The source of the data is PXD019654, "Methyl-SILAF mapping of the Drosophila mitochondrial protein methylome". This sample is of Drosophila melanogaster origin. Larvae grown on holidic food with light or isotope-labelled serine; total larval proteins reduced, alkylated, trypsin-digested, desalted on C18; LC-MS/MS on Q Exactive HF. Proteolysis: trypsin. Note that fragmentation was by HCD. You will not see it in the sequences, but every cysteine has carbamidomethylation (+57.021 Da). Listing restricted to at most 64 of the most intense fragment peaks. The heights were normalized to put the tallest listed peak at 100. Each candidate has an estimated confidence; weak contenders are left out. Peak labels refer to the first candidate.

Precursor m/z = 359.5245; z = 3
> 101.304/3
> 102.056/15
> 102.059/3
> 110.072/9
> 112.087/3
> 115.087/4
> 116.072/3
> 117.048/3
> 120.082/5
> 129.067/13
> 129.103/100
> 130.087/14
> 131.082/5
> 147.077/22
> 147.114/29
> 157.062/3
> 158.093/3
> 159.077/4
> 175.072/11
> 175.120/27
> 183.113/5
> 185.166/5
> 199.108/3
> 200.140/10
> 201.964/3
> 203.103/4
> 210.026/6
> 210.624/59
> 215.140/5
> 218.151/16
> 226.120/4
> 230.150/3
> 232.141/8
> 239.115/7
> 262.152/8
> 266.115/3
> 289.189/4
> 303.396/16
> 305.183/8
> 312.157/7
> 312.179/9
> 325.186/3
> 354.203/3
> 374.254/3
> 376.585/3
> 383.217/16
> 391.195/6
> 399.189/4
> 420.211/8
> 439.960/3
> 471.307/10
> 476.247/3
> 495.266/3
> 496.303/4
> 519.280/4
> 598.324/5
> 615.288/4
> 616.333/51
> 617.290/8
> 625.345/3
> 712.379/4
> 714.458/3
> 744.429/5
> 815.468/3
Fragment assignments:
- 147.11: y1 +K
- 218.15: y2 +A
- 305.18: y3 +S
- 420.21: y4 +D
- 519.28: y5 +V
- 616.33: y6 +P
- 744.43: y7 +K
- 815.47: y8 +A
- 495.27: y10(2+) +SS
- 175.07: b2 +SS
- 129.10: y1-H2O
- 130.09: y1-NH3
- 200.14: y2-H2O
- 598.32: y6-H2O
- 157.06: b2-H2O
- 147.08: a2
- 312.16: int. PVD
- 399.19: int. PVDS
Peptide: SSSAKPVDSAK
Match confidence: 0.99
Elemental formula: C44H77N13O18 | Theoretical neutral mass: 1075.5510 Da | Matched intensity: 48% | Backbone bonds with an ion: 10 of 10 | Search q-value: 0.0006 | From protein: RE40412p (Dmel\CG3420, Q8SYQ8) | Location: 20-30 | Specificity: one end was not made by the enzyme